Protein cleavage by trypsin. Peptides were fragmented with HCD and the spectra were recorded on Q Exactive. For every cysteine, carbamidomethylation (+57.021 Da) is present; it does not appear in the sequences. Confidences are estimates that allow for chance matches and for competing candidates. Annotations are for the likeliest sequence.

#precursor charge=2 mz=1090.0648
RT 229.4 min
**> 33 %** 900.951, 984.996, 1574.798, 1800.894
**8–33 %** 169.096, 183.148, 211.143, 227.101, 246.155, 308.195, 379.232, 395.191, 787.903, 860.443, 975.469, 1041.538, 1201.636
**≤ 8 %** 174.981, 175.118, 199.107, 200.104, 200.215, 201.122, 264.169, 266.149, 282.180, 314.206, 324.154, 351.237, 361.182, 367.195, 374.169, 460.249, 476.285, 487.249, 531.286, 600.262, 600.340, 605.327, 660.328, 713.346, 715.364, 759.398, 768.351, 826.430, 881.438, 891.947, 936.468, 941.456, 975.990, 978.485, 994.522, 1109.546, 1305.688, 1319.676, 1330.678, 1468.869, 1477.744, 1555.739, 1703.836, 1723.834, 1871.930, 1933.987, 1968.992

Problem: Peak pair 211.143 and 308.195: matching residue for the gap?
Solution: With a residue mass of 97.053, proline (P) matches the gap of 97.052.

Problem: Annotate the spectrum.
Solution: y18²⁺ 984.996, y16²⁺ 900.951, y16 1800.894, y14 1574.798, b2 211.143, b4 379.232, y2 246.155, internal PAPE 395.191, y14²⁺ 787.903, a2 183.148, internal PE 227.101, y8 860.443, b3 308.195, y9 975.469, internal PA 169.096, y19²⁺ 1041.538, y11 1201.636, b6 605.327, y3 361.182, y18 1968.992, a4 351.237, y17²⁺ 936.468, y5 531.286, y12 1330.678, y6 660.328, y1 175.118, y16-H2O²⁺ 891.947, y17 1871.930, internal PAP 266.149, internal PEPFEL 713.346, internal PE-CO 199.107, y15 1703.836, y7 759.398, internal EPF 374.169, internal PEPFE 600.262, y18-H2O²⁺ 975.990, y4 460.249, internal TV 201.122, y13 1477.744, b18 1933.987, internal PFEL 487.249, b9 978.485, internal LPA 282.180, internal PEP 324.154, b5 476.285, b12 1319.676, internal PFELLD 715.364, internal PFELL 600.340

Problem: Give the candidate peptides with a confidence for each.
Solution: PLPAPEPFELLDTVEAVDAR, 0.99

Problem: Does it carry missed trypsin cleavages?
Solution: No site was missed.

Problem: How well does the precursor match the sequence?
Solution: By calculation the m/z is 1090.0677, which means an error of -2.7 ppm.

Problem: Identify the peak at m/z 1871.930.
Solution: The ion at m/z 1871.930 is y17, corresponding to the last 17 residues (APEPFELLDTVEAVDAR), charge 1+.